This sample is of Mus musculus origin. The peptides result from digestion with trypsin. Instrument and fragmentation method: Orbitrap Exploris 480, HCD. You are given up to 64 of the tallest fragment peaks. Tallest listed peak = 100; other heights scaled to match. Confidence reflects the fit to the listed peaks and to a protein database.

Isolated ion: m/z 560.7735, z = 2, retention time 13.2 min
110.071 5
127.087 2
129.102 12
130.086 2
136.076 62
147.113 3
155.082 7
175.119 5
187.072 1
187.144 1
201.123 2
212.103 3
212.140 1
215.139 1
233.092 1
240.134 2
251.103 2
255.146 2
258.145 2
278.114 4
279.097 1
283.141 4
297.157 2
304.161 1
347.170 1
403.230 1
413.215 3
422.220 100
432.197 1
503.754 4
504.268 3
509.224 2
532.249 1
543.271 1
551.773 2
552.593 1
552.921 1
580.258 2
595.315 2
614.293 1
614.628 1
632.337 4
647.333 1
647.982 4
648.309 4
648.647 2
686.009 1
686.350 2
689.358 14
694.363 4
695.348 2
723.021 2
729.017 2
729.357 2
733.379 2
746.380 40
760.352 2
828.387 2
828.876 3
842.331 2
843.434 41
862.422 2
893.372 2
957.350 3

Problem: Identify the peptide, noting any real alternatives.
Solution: GGYPGGAGTVER, probability 0.99

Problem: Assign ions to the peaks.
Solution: 127.09 = int(PG-CO) | 136.08 = imm Y | 155.08 = int(PG) | 175.12 = y1 | 201.12 = int(TV) | 212.10 = int(PGG) | 240.13 = int(GTV-H2O) | 258.15 = int(GTV) | 278.11 = b3 | 283.14 = int(PGGA) | 304.16 = y2 | 403.23 = y3 | 413.22 = y9-H2O++ | 422.22 = y9++ | 503.75 = y10++ | 551.77 = parent-H2O++ | 632.34 = y6 | 689.36 = y7 | 729.36 = y8-NH3 | 746.38 = y8 | 843.43 = y9

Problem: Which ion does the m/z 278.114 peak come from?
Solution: m/z 278.114 is due to b3, that is, the first 3 residues (GGY), charge 1+.